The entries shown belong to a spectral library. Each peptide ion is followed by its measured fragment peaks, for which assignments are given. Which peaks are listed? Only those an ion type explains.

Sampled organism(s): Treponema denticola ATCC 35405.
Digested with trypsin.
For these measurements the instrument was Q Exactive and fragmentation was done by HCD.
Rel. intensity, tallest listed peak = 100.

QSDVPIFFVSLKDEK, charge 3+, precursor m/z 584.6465
> [120.081,100] imm F
> [129.102,52] y1-H2O
> [130.086,10] y1-NH3
> [147.113,13] y1
> [173.129,7] internal SL-CO
> [183.149,55] internal PI-CO
> [187.108,11] internal VS
> [201.124,5] internal SL
> [211.144,32] internal PI
> [258.145,17] y2-H2O
> [267.149,12] internal FF-CO
> [276.156,12] y2
> [295.145,8] internal FF
> [313.115,13] b3-H2O
> [314.096,7] b3-NH3
> [331.124,6] b3
> [358.212,13] internal PIF
> [391.182,15] y3
> [412.183,30] b4-H2O
> [430.195,6] b4
> [444.244,8] internal SLKD
> [509.237,7] b5-H2O
> [519.278,13] y4
> [622.319,13] b6-H2O
> [632.362,7] y5
> [719.394,24] y6
> [769.388,8] b7-H2O
> [818.464,13] y7
> [965.537,9] y8
> [1112.600,15] y9
Confidence: 0.99

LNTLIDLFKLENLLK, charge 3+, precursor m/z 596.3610
> [120.081,69] imm F
> [129.102,100] y1-H2O
> [130.086,41] y1-NH3
> [147.113,54] y1
> [187.144,51] y3²⁺
> [188.103,12] internal NT-CO
> [197.128,13] internal TL-H2O
> [200.139,20] a2
> [201.123,21] internal ID-CO
> [211.109,23] b2-NH3
> [215.140,35] internal TL
> [216.099,16] internal NT
> [228.134,37] b2
> [229.118,23] internal ID
> [260.199,24] y2
> [276.171,12] internal FK
> [311.172,31] b3-H2O
> [312.156,14] b3-NH3
> [329.183,18] b3
> [342.203,20] internal LID
> [357.178,18] internal LEN
> [616.366,13] y5
> [729.447,24] y6
> [857.554,17] y7
> [1004.617,21] y8
> [1232.739,16] y10
Confidence: 0.99

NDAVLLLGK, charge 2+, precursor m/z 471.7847
> [129.102,86] y1-H2O
> [130.086,28] y1-NH3
> [143.118,14] internal AV-CO
> [147.113,44] y1
> [171.113,21] internal AV
> [185.165,13] internal VL-CO
> [186.124,22] y2-H2O
> [199.181,33] internal LL-CO
> [202.082,30] a2
> [204.134,100] y2
> [213.051,16] b2-NH3
> [213.160,32] internal VL
> [227.176,36] internal LL
> [230.077,68] b2
> [284.089,16] b3-NH3
> [284.197,46] internal AVL
> [286.140,15] internal DAV
> [301.114,40] b3
> [317.218,83] y3
> [326.244,19] internal VLL
> [397.282,14] internal AVLL
> [430.303,43] y4
> [543.387,44] y5
> [642.457,16] y6
Confidence: 0.99